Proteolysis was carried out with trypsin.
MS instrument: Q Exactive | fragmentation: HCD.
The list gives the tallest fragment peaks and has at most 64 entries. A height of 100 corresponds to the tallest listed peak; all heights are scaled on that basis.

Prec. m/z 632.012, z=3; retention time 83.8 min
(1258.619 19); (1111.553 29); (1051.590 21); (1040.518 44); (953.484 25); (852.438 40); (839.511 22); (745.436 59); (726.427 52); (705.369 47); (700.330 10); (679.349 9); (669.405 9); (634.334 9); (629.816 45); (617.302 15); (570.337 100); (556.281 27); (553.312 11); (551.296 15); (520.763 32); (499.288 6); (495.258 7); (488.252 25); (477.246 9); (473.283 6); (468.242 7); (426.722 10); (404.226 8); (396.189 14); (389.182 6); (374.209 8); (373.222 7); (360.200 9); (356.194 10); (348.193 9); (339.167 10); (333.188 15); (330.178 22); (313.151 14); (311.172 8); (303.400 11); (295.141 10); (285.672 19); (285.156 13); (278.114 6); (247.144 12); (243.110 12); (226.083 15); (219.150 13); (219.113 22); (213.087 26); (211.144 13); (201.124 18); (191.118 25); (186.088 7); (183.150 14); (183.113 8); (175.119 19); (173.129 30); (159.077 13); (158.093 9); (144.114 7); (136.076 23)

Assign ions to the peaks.
y1 +R = 175.119, y3 +GQ = 360.200, y4 +L = 473.283, y5 +P = 570.337, y5 2+ = 285.672, y6 +V = 669.405, y7 +G = 726.427, y8 +I = 839.511, y10 +PD = 1051.590, b1 +[Carbamidomethyl]-Q = 186.088, b2 +G = 243.110, b3 +I = 356.194, y5-NH3 = 553.312, b2-NH3 = 226.083, b3-NH3 = 339.167, a1 = 158.093, PLY internal = 374.209, PLYN internal = 488.252, PLYNPD internal = 700.330, imm Y = 136.076

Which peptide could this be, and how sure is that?
[Carbamidomethyl]-QGIPLYNPDIGVPLGQR, 85%